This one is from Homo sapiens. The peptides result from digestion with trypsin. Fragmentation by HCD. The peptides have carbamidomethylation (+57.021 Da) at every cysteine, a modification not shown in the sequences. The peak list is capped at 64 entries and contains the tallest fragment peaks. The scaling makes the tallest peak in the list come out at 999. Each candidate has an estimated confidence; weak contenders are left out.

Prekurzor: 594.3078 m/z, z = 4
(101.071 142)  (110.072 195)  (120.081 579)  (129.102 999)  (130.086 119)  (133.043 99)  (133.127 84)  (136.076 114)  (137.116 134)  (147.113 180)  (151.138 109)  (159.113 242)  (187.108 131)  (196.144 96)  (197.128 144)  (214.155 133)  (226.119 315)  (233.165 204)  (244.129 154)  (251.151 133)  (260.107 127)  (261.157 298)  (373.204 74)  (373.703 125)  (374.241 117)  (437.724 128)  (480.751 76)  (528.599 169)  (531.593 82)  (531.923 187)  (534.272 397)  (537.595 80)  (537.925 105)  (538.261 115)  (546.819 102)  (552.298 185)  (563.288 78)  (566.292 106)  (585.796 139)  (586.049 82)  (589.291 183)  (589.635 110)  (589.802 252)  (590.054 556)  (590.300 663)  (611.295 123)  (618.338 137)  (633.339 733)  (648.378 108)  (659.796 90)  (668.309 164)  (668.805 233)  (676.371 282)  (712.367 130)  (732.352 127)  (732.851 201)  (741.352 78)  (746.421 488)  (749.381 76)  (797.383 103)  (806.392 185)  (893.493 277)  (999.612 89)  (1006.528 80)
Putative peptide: QLKQHQNTMEDKFIVCLNK
Assignment confidence: confident
Also possible: none
PTMs: only the fixed ones | Calculated mass: 2373.1933 Da | Bonds covered: 9 of 18 | From protein: DNA-dependent protein kinase catalytic subunit (PRKDC, P78527) | Location: 2348-2366 | Residues whose order the peaks leave open: Q1-Q6, T8-K12
Labelled peaks: a1 = 101.071, Imm-H = 110.072, Imm-F = 120.081, y1-H2O = 129.102, y1-NH3 = 130.086, Imm-C(cam) = 133.043, y1 = 147.113, a2 = 214.155, y2-NH3 = 244.129, internal VC = 260.107, y2 = 261.157, b6-H2O++ = 373.204, b6-NH3++ = 373.703, y3 = 374.241, b8-H2O++ = 480.751, y4 = 534.272, prec-H2O++++ = 589.802, prec-NH3++++ = 590.054, prec-NH3++++ M+1 = 590.300, b10-NH3++ = 611.295, b5-NH3 = 618.338, y5 = 633.339, b11-H2O++ = 668.309, b11-NH3++ = 668.805, b12-H2O++ = 732.352, b12-NH3++ = 732.851, b12++ = 741.352, y6 = 746.421, y12++ = 749.381, y13-H2O++ = 797.383, y13++ = 806.392, y7 = 893.493